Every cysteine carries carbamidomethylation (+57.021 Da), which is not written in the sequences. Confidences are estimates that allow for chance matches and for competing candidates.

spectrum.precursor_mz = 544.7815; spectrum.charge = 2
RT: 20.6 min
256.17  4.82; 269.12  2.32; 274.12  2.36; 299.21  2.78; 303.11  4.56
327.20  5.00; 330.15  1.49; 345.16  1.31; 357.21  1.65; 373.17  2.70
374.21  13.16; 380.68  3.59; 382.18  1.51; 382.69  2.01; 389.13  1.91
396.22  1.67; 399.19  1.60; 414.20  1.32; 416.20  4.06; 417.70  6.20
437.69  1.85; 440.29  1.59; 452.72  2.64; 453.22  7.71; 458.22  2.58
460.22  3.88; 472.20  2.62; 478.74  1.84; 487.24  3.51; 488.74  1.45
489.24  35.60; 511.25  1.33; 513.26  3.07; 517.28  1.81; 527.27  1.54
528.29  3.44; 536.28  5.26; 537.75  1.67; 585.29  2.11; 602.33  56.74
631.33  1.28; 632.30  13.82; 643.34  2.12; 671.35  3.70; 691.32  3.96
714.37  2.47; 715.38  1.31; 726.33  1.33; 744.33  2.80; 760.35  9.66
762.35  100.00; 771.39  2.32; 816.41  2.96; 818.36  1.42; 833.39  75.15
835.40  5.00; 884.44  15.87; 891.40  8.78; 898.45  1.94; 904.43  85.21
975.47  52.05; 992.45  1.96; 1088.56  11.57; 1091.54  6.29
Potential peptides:
1) LAAACLDAQR | 0.99
PTMs: only the fixed ones; Calculated monoisotopic mass: 1087.5444 Da; Share of listed intensity explained: 72%; Cleavages seen: 7 of 9; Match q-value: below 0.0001; Observed mass: 1087.548 Da; Order not shown by the fragments: A8-R10
Ion assignments:
256.17  4.82 (b3); 269.12  2.32 (?); 274.12  2.36 (CL internal); 299.21  2.78 (a4); 303.11  4.56 (?)
327.20  5.00 (b4); 330.15  1.49 (?); 345.16  1.31 (ACL internal); 357.21  1.65 (?); 373.17  2.70 (y6-17^2+)
374.21  13.16 (y3); 380.68  3.59 (?); 382.18  1.51 (?); 382.69  2.01 (?); 389.13  1.91 (?)
396.22  1.67 (?); 399.19  1.60 (?); 414.20  1.32 (?); 416.20  4.06 (?); 417.70  6.20 (?)
437.69  1.85 (?); 440.29  1.59 (?); 452.72  2.64 (y8^2+); 453.22  7.71 (?); 458.22  2.58 (?)
460.22  3.88 (?); 472.20  2.62 (?); 478.74  1.84 (?); 487.24  3.51 (b5); 488.74  1.45 (?)
489.24  35.60 (y4); 511.25  1.33 (?); 513.26  3.07 (?); 517.28  1.81 (?); 527.27  1.54 (?)
528.29  3.44 (?); 536.28  5.26 (?); 537.75  1.67 (?); 585.29  2.11 (y5-17); 602.33  56.74 (y5)
631.33  1.28 (?); 632.30  13.82 (?); 643.34  2.12 (?); 671.35  3.70 (?); 691.32  3.96 (?)
714.37  2.47 (?); 715.38  1.31 (?); 726.33  1.33 (?); 744.33  2.80 (?); 760.35  9.66 (?)
762.35  100.00 (y6); 771.39  2.32 (?); 816.41  2.96 (?); 818.36  1.42 (?); 833.39  75.15 (y7)
835.40  5.00 (?); 884.44  15.87 (?); 891.40  8.78 (?); 898.45  1.94 (?); 904.43  85.21 (y8)
975.47  52.05 (y9); 992.45  1.96 (?); 1088.56  11.57 (?); 1091.54  6.29 (?)

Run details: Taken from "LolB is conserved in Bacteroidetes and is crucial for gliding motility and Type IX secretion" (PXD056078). The sample analysed here came from Flavobacterium johnsoniae. Cleaved with trypsin. MS instrument: timsTOF Pro.